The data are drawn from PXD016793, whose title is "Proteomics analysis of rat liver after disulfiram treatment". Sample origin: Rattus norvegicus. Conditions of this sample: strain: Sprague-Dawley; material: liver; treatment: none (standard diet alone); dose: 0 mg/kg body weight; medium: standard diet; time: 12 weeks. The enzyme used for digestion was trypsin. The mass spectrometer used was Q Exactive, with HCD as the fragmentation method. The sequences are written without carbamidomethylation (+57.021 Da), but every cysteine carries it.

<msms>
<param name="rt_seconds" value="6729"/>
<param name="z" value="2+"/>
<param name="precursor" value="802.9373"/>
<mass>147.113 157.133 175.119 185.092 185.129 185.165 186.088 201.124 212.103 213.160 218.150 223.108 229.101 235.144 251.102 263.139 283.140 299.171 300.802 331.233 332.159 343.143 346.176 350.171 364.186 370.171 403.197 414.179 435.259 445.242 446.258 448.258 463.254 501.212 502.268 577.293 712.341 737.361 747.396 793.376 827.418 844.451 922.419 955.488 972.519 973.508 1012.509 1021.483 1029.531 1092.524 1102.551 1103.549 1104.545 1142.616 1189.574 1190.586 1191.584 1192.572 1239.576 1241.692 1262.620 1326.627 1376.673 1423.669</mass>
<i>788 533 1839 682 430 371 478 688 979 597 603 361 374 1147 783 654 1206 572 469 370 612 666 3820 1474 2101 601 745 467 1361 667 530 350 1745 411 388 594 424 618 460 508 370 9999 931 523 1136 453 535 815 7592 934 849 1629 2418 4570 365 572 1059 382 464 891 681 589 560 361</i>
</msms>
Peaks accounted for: y1 at 175.119; y5 at 577.293; y7 at 747.396; y8 at 844.451; y9 at 972.519; y10 at 1029.531; y11 at 1142.616; y12 at 1241.692; b2 at 201.124; b3 at 364.186; b4 at 463.254; y8-NH3 at 827.418; y9-NH3 at 955.488; y10-NH3 at 1012.509; b3-H2O at 346.176; b4-H2O at 445.242; a4 at 435.259; VL-CO internal at 185.165; GQ internal at 186.088; VL internal at 213.160; SY-CO internal at 223.108; YV-CO internal at 235.144; SY internal at 251.102; YV internal at 263.139; GQP internal at 283.140; LGQ internal at 299.171; SYV-H2O internal at 332.159; SYV internal at 350.171
Best hit: LSYVLGQPGLSLSDR - almost certain, 99%
Mods: none
Chemical formula: C71H117N19O23
Calculated monoisotopic mass: 1603.8570 Da
Error: +1.9 ppm
Cleavages seen: 9 of 14
Protein match: 60 kDa lysophospholipase (Aspg, O88202)
Apparently also in the isolation window: MPNASPEELADMVAK, charge 2, m/z 801.88; its peaks: y1 at 147.113; y2 at 218.150; b2 at 229.101; b3 at 343.143; b4 at 414.179; y4 at 448.258; b5 at 501.212; y10 at 1102.551; y11 at 1189.574